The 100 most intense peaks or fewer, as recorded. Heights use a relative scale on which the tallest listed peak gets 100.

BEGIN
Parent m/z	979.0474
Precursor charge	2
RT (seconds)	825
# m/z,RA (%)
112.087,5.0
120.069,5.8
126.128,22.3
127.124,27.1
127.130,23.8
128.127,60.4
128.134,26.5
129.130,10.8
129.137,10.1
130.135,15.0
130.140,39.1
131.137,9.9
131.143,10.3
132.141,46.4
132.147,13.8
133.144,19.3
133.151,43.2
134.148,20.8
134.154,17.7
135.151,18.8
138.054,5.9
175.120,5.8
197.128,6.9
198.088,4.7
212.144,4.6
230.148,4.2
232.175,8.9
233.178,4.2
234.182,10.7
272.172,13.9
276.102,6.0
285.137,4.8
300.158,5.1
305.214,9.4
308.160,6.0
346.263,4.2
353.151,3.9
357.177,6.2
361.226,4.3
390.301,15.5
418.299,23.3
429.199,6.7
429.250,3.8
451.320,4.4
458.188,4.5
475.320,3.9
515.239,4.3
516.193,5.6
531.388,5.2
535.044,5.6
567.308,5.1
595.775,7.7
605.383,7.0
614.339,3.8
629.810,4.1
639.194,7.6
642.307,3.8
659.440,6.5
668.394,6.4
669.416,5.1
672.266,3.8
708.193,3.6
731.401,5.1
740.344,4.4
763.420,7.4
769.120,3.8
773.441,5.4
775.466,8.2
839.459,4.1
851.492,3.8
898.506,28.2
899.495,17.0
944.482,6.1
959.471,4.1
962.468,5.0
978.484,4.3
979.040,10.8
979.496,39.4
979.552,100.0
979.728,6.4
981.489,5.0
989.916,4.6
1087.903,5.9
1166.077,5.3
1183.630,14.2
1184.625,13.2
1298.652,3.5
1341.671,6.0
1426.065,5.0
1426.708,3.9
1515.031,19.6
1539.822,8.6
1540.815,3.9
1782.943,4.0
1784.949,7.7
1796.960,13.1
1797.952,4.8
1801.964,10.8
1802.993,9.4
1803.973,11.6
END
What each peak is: 112.087: imm. R-NH3 | 126.128: reporter | 127.124: reporter | 127.130: reporter | 128.127: reporter | 128.134: reporter | 129.130: reporter | 129.137: reporter | 130.135: reporter | 130.140: reporter | 131.137: reporter | 131.143: reporter | 132.141: reporter | 132.147: reporter | 133.144: reporter | 133.151: reporter | 134.148: reporter | 134.154: reporter | 135.151: reporter | 175.120: y1 | 272.172: y2 | 305.214: whole tag | 357.177: int LQD | 390.301: a1 | 418.299: b1 | 531.388: b2 | 659.440: b3 | 898.506: y8 | 1183.630: y11 | 1184.625: y11 isotope | 1298.652: y12 | 1426.708: y13 | 1539.822: y14 | 1540.815: y14 isotope
Best match: [TMTpro]-ILQDVADEEIAALPR
Confidence in the match: confident
Chemical formula: C80[13C]7H146N20[15N]2O28; Theoretical neutral mass: 1956.0852 Da; Precursor mass error: -2.6 ppm; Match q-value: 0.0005; Source protein: Small ribosomal subunit protein uS14m (MRPS14, O60783); Protein positions: 66-80; Measured neutral mass: 1956.080 Da

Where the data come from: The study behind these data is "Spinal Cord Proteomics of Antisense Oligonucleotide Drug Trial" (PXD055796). In terms of species, the sample is from Homo sapiens. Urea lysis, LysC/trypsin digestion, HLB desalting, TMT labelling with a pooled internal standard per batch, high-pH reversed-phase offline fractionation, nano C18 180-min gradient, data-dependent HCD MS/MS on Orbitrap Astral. Recorded for this sample: run type: fraction series; material: spinal cord tissue; extract: high-pH reversed-phase peptide fraction; fraction: 60. The proteins were cleaved with trypsin. How were the spectra acquired? On Orbitrap Astral, using HCD.